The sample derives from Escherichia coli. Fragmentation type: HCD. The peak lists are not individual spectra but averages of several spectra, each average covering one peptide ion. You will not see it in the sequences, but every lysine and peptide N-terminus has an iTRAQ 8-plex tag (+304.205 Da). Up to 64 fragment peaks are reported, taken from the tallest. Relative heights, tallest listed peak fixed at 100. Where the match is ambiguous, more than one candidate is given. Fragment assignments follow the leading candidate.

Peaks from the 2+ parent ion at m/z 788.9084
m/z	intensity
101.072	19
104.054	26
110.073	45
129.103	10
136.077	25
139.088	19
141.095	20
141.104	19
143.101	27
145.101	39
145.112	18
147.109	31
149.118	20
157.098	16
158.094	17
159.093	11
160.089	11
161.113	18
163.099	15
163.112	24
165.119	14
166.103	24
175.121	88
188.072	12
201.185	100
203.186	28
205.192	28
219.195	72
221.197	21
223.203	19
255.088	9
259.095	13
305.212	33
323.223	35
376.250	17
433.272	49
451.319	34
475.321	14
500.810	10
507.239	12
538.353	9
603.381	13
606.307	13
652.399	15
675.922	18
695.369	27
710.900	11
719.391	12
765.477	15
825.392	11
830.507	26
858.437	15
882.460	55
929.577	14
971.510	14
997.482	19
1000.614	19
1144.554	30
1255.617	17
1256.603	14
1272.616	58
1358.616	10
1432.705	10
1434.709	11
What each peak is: 101.07 is imm(Q) | 104.05 is imm(M) | 136.08 is imm(Y) | 158.09 is y1-NH3 | 175.12 is y1 | 305.21 is whole tag | 433.27 is b1 | 507.24 is y4 | 606.31 is y5 | 695.37 is b3 | 719.39 is y6 | 858.44 is b4 | 882.46 is y7 | 971.51 is b5 | 997.48 is y8 | 1144.55 is y9
Interpretation: QFDYLVNSMR (99%)
PTMs: only the fixed ones; Chemical formula: C63[13C]7H109N18[15N]O20S; Monoisotopic mass: 1575.8022 Da; Bonds covered: 7 of 9; Protein match: RNA polymerase sigma factor RpoD (rpoD, P00579); Location: 265-274; Stretches of unproven order: N7-M9